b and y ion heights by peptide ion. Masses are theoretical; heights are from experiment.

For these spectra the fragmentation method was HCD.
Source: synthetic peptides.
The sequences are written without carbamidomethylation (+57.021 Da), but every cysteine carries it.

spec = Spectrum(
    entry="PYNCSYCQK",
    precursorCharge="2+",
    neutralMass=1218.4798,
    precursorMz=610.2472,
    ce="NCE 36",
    msms={147.113: (21, "y1+"), 261.123: (64, "b2+"), 275.171: (26, "y2+"), 375.166: (43, "b3+"), 435.202: (100, "y3+"), 535.197: (14, "b4+"), 598.265: (46, "y4+"), 622.229: (10, "b5+"), 685.297: (50, "y5+"), 785.292: (5, "b6+"), 845.328: (54, "y6+"), 959.371: (92, "y7+"), 1122.434: (55, "y8+")}
)

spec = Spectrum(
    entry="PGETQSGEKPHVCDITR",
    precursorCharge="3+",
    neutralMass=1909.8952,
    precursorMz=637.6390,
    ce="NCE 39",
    msms={155.081: (33, "b2+"), 175.119: (17, "y1+"), 276.167: (4, "y2+"), 284.124: (24, "b3+"), 385.172: (7, "b4+"), 389.251: (26, "y3+"), 450.721: (15, "y7++"), 499.248: (18, "y8++"), 504.278: (6, "y4+"), 513.230: (3, "b5+"), 563.295: (5, "y9++"), 600.262: (1, "b6+"), 656.327: (4, "y11++"), 664.308: (29, "y5+"), 699.843: (14, "y12++"), 704.320: (1, "b13++"), 763.377: (34, "y6+"), 763.873: (2, "y13++"), 814.396: (7, "y14++"), 900.436: (20, "y7+"), 907.429: (8, "y16++"), 914.421: (1, "b9+"), 997.488: (100, "y8+"), 1125.583: (8, "y9+"), 1254.626: (2, "y10+"), 1311.647: (6, "y11+"), 1398.679: (9, "y12+")}
)

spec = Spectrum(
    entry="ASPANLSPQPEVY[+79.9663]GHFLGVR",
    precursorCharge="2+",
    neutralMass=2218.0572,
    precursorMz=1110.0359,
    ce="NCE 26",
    msms={175.119: (6, "y1+"), 331.209: (7, "y3+"), 444.293: (7, "y4+"), 554.293: (16, "b6+"), 591.361: (5, "y5+"), 641.325: (28, "b7+"), 677.321: (18, "y11++"), 785.442: (6, "y7+"), 789.877: (49, "y13++"), 833.393: (24, "y14++"), 866.437: (18, "b9+"), 889.935: (6, "y15++"), 946.956: (16, "y16++"), 1028.471: (7, "y8+"), 1031.001: (100, "y18++"), 1092.532: (15, "b11+"), 1353.635: (64, "y11+"), 1578.746: (89, "y13+"), 1665.778: (22, "y14+")}
)

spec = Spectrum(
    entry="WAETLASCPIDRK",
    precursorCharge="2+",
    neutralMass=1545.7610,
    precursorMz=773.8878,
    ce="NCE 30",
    msms={147.113: (7, "y1+"), 258.124: (33, "b2+"), 303.214: (23, "y2+"), 387.166: (17, "b3+"), 418.241: (3, "y3+"), 488.214: (3, "b4+"), 530.284: (3, "y9++"), 580.808: (20, "y10++"), 601.298: (7, "b5+"), 628.378: (20, "y5+"), 645.330: (30, "y11++"), 672.335: (7, "b6+"), 680.848: (7, "y12++"), 788.408: (23, "y6+"), 875.440: (60, "y7+"), 946.477: (100, "y8+"), 1059.562: (33, "y9+"), 1160.609: (40, "y10+"), 1289.652: (27, "y11+"), 1360.689: (3, "y12+")}
)

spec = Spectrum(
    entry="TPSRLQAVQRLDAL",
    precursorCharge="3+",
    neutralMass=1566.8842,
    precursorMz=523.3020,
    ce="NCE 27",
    msms={132.102: (42, "y1+"), 199.108: (2, "b2+"), 203.139: (17, "y2+"), 278.166: (9, "b5++"), 318.166: (2, "y3+"), 342.195: (26, "b6++"), 358.208: (2, "y6++"), 377.714: (24, "b7++"), 407.743: (6, "y7++"), 427.248: (3, "b8++"), 431.250: (1, "y4+"), 442.241: (35, "b4+"), 507.291: (2, "y9++"), 555.325: (46, "b5+"), 569.328: (12, "b10++"), 587.351: (12, "y5+"), 625.870: (12, "b11++"), 683.383: (100, "b6+"), 715.410: (52, "y6+"), 718.902: (55, "b13++"), 754.421: (37, "b7+"), 814.478: (29, "y7+"), 853.489: (3, "b8+"), 885.515: (40, "y8+"), 1013.574: (4, "y9+")}
)

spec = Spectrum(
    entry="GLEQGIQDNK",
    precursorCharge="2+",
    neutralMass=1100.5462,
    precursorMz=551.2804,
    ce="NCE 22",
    msms={147.113: (10, "y1+"), 171.113: (93, "b2+"), 261.156: (27, "y2+"), 300.155: (45, "b3+"), 376.183: (44, "y3+"), 401.706: (17, "y7++"), 428.214: (30, "b4+"), 466.228: (99, "y8++"), 485.235: (11, "b5+"), 504.241: (66, "y4+"), 522.770: (8, "y9++"), 598.320: (28, "b6+"), 617.325: (17, "y5+"), 674.347: (100, "y6+"), 726.378: (12, "b7+"), 802.405: (55, "y7+"), 841.405: (7, "b8+"), 931.448: (42, "y8+"), 955.448: (4, "b9+")}
)

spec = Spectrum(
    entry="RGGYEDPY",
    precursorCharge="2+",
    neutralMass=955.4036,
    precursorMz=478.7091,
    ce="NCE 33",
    msms={182.081: (4, "y1+"), 271.151: (1, "b3+"), 279.134: (52, "y2+"), 394.161: (2, "y3+"), 434.215: (9, "b4+"), 563.257: (20, "b5+"), 678.284: (100, "b6+"), 775.337: (4, "b7+")}
)

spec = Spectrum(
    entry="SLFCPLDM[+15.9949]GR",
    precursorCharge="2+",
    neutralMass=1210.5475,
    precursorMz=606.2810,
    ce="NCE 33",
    msms={175.119: (3, "y1+"), 201.123: (37, "b2+"), 232.140: (2, "y2+"), 348.192: (17, "b3+"), 352.673: (18, "y6++"), 379.176: (11, "y3+"), 432.689: (15, "y7++"), 494.203: (7, "y4+"), 506.223: (1, "y8++"), 508.222: (1, "b4+"), 607.287: (7, "y5+"), 704.340: (100, "y6+"), 864.370: (24, "y7+"), 1011.439: (14, "y8+")}
)

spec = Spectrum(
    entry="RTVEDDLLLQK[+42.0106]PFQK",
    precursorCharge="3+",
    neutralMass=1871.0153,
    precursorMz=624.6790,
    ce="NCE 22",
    msms={147.113: (9, "y1+"), 275.171: (3, "y2+"), 345.203: (6, "y5++"), 358.664: (2, "b6++"), 409.232: (16, "y6++"), 415.206: (13, "b7++"), 422.240: (2, "y3+"), 465.774: (40, "y7++"), 471.748: (30, "b8++"), 486.267: (1, "b4+"), 519.293: (63, "y4+"), 522.316: (11, "y8++"), 528.290: (17, "b9++"), 592.320: (2, "b10++"), 601.294: (2, "b5+"), 677.372: (44, "b11++"), 689.398: (46, "y5+"), 716.321: (23, "b6+"), 799.433: (5, "b13++"), 817.457: (71, "y6+"), 829.405: (77, "b7+"), 863.462: (4, "b14++"), 930.541: (48, "y7+"), 942.489: (100, "b8+"), 1043.625: (6, "y8+"), 1055.573: (18, "b9+"), 1183.632: (8, "b10+"), 1353.737: (5, "b11+")}
)

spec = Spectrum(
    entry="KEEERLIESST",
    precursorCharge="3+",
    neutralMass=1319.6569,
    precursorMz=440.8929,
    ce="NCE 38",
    msms={120.066: (100, "y1+"), 207.098: (9, "y2+"), 258.145: (4, "b2+"), 336.669: (16, "b5++"), 387.187: (1, "b3+"), 393.211: (13, "b6++"), 449.753: (11, "b7++"), 514.275: (7, "b8++"), 516.230: (2, "b4+"), 557.791: (2, "b9++"), 672.331: (5, "b5+"), 785.415: (5, "b6+"), 898.499: (4, "b7+"), 1027.542: (4, "b8+")}
)

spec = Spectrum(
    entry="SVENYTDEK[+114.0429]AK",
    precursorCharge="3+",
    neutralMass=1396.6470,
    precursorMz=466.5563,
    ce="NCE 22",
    msms={147.113: (8, "y1+"), 187.108: (59, "b2+"), 218.150: (16, "y2+"), 230.648: (1, "y3++"), 295.169: (2, "y4++"), 316.150: (6, "b3+"), 352.682: (9, "y5++"), 403.206: (10, "y6++"), 430.193: (14, "b4+"), 460.288: (24, "y3+"), 484.738: (13, "y7++"), 541.759: (14, "y8++"), 589.330: (28, "y4+"), 590.759: (1, "b9++"), 593.257: (27, "b5+"), 606.281: (100, "y9++"), 655.815: (8, "y10++"), 694.304: (2, "b6+"), 704.357: (79, "y5+"), 805.405: (35, "y6+"), 809.331: (3, "b7+"), 968.468: (13, "y7+"), 1082.511: (1, "y8+")}
)

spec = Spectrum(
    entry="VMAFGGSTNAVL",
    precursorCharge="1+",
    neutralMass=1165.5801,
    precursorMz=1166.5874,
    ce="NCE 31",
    msms={231.116: (46, "b2+"), 302.153: (80, "b3+"), 449.222: (15, "b4+"), 563.265: (25, "b6+"), 650.297: (16, "b7+"), 865.387: (25, "b9+"), 936.424: (100, "b10+"), 1035.493: (11, "b11+")}
)

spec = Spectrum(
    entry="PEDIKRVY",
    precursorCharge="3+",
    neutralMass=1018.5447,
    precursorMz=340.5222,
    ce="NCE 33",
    msms={182.081: (11, "y1+"), 227.103: (19, "b2+"), 281.150: (2, "y2+"), 283.176: (2, "y4++"), 339.719: (14, "y5++"), 342.130: (40, "b3+"), 370.208: (2, "b6++"), 397.232: (4, "y6++"), 437.251: (38, "y3+"), 461.753: (1, "y7++"), 565.346: (100, "y4+"), 678.430: (8, "y5+"), 793.457: (4, "y6+")}
)